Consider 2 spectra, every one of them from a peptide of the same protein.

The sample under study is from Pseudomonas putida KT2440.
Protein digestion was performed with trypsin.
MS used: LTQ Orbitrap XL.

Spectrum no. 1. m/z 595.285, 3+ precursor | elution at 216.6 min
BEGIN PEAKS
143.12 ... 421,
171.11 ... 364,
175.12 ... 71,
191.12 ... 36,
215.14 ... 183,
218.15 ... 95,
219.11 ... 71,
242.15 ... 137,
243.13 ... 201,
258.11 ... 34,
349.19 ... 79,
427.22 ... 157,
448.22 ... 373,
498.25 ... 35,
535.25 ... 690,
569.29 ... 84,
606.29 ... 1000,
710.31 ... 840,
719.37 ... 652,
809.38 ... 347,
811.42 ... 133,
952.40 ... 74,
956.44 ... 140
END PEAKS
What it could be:
1) AVAFMMDDALLAGEMAK (99%)
Peaks accounted for:
BEGIN PEAKS
143.12 ... 421 = a2,
171.11 ... 364 = b2,
175.12 ... 71 = unknown,
191.12 ... 36 = int(AF-28),
215.14 ... 183 = unknown,
218.15 ... 95 = y2,
219.11 ... 71 = int(AF),
242.15 ... 137 = b3,
243.13 ... 201 = unknown,
258.11 ... 34 = int(AGE),
349.19 ... 79 = y3,
427.22 ... 157 = unknown,
448.22 ... 373 = unknown,
498.25 ... 35 = unknown,
535.25 ... 690 = y5,
569.29 ... 84 = unknown,
606.29 ... 1000 = y6,
710.31 ... 840 = unknown,
719.37 ... 652 = y7,
809.38 ... 347 = unknown,
811.42 ... 133 = unknown,
952.40 ... 74 = b9,
956.44 ... 140 = unknown
END PEAKS

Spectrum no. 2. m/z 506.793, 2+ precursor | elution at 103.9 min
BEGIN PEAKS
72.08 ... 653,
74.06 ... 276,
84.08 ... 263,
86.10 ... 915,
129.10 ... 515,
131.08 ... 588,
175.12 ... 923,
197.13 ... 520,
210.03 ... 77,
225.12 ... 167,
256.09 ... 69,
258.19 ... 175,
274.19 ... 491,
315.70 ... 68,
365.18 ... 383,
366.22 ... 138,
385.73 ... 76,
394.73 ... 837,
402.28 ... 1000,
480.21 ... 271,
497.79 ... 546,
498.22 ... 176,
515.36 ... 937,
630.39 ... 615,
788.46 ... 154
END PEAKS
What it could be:
1) (pyro)-QLGTDIKVR (99%)
Peaks accounted for:
BEGIN PEAKS
72.08 ... 653 = imm V,
74.06 ... 276 = imm T,
84.08 ... 263 = imm K-17,
86.10 ... 915 = imm L/I,
129.10 ... 515 = unknown,
131.08 ... 588 = unknown,
175.12 ... 923 = y1,
197.13 ... 520 = a2,
210.03 ... 77 = unknown,
225.12 ... 167 = b2,
256.09 ... 69 = unknown,
258.19 ... 175 = y4(2+),
274.19 ... 491 = y2,
315.70 ... 68 = y5(2+),
365.18 ... 383 = b4-18,
366.22 ... 138 = y6(2+),
385.73 ... 76 = y7-18(2+),
394.73 ... 837 = y7(2+),
402.28 ... 1000 = y3,
480.21 ... 271 = b5-18,
497.79 ... 546 = prec-18(2+),
498.22 ... 176 = b5,
515.36 ... 937 = y4,
630.39 ... 615 = y5,
788.46 ... 154 = y7
END PEAKS

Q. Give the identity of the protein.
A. Glutamate / aspartate ABC transporter-periplasmic binding protein (gltI, Q88NY2).

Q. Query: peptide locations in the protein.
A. QLGTDIKVR (78-86), AVAFMMDDALLAGEMAK (199-215).

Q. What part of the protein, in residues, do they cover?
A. 8% of the sequence (26 out of 306 residues).